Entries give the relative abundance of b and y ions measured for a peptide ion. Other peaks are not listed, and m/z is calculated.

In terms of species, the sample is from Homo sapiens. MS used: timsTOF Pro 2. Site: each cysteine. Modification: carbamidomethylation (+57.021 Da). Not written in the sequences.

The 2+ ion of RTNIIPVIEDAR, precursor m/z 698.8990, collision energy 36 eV
moz 246.156 intensity 86 assignment y2
moz 485.283 intensity 98 assignment b4
moz 794.488 intensity 72 assignment b7
moz 799.431 intensity 84 assignment y7
moz 912.515 intensity 100 assignment y8
moz 1151.642 intensity 35 assignment b10
moz 1240.690 intensity 72 assignment y11

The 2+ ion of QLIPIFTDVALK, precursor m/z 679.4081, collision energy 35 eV
moz 242.150 intensity 28 assignment b2
moz 355.234 intensity 46 assignment b3
moz 545.329 intensity 39 assignment y5
moz 646.377 intensity 41 assignment y6
moz 793.445 intensity 35 assignment y7
moz 906.529 intensity 82 assignment y8
moz 1003.582 intensity 100 assignment y9
moz 1027.582 intensity 32 assignment b9
moz 1116.666 intensity 14 assignment y10
moz 1229.750 intensity 39 assignment y11

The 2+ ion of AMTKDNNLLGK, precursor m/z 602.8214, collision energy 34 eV
moz 304.133 intensity 30 assignment b3
moz 317.218 intensity 42 assignment y3
moz 430.302 intensity 85 assignment y4
moz 432.228 intensity 46 assignment b4
moz 658.388 intensity 48 assignment y6
moz 773.415 intensity 100 assignment y7
moz 775.340 intensity 82 assignment b7
moz 901.510 intensity 65 assignment y8
moz 1001.508 intensity 43 assignment b9
moz 1002.558 intensity 29 assignment y9